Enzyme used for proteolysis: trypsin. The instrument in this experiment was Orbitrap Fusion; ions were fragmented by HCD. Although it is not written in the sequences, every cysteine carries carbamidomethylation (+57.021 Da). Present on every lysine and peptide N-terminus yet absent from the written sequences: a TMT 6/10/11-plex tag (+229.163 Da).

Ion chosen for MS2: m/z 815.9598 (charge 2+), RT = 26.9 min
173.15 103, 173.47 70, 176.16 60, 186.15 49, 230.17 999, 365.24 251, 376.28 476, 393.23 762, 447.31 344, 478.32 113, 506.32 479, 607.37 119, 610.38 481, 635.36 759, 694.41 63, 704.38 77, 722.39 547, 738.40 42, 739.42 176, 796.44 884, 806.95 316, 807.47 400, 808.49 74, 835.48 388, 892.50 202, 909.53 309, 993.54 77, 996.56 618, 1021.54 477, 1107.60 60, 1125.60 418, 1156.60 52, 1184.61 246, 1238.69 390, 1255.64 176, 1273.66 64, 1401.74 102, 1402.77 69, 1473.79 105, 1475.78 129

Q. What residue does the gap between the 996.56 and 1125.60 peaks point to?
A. Observed 129.04, residue mass 129.04, matched to glutamate (E).

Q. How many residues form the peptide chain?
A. The peptide has 10 residues.

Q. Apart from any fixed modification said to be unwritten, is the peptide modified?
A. No, none.

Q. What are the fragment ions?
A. 376.28 (y(1)) | 447.31 (y(2)) | 610.38 (y(3)) | 739.42 (y(4)) | 796.44 (y(5)) | 909.53 (y(6)) | 996.56 (y(7)) | 1125.60 (y(8)) | 1238.69 (y(9)) | 393.23 (b(1)) | 506.32 (b(2)) | 635.36 (b(3)) | 722.39 (b(4)) | 835.48 (b(5)) | 892.50 (b(6)) | 1021.54 (b(7)) | 1184.61 (b(8)) | 1255.64 (b(9)) | 704.38 (b(4)-H2O) | 365.24 (a(1)) | 478.32 (a(2)) | 607.37 (a(3)) | 993.54 (a(7)) | 806.95 (parent-H2O++) | 230.17 (intact tag)

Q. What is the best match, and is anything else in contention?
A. YLESLGEYAK (confidence 0.99)

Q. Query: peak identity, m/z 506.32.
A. That peak, m/z 506.32, is b(2): the first 2 residues (YL), charge 1+.

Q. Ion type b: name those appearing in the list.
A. b1, b2, b3, b4, b5, b6, b7, b8 and b9.

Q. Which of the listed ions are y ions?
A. y1, y2, y3, y4, y5, y6, y7, y8 and y9.

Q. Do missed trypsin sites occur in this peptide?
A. No missed cleavages.